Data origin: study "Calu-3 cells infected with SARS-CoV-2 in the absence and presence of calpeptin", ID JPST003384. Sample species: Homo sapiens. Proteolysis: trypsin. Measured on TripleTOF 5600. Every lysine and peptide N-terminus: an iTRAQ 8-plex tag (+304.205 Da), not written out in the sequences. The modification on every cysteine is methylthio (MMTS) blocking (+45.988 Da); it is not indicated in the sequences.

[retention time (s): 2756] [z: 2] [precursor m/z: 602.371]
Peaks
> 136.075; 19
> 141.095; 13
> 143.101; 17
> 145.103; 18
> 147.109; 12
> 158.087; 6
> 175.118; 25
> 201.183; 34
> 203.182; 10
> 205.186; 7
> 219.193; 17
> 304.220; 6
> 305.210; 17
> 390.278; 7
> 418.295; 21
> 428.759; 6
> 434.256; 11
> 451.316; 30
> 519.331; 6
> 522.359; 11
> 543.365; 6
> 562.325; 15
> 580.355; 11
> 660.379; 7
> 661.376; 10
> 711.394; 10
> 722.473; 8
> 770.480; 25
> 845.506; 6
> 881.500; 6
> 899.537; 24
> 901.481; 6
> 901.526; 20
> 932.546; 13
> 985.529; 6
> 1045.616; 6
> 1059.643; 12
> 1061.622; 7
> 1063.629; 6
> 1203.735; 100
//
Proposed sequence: EQVIAALR
Match confidence: 90%
Modified residues: only the fixed ones; Elemental formula: C46[13C]7H94N15[15N]O15; Bonds covered: 4 of 7; From protein: UV excision repair protein RAD23 homolog B (RAD23B, P54727); Protein positions: 205-212; Organism: Homo sapiens; Measured neutral mass: 1202.727 Da
Interpreted peaks: 175.118 is y(1), 305.210 is cleaved tag, 434.256 is b(1), 543.365 is y(5), 661.376 is b(3), 770.480 is y(7), 845.506 is b(5), 1203.735 is p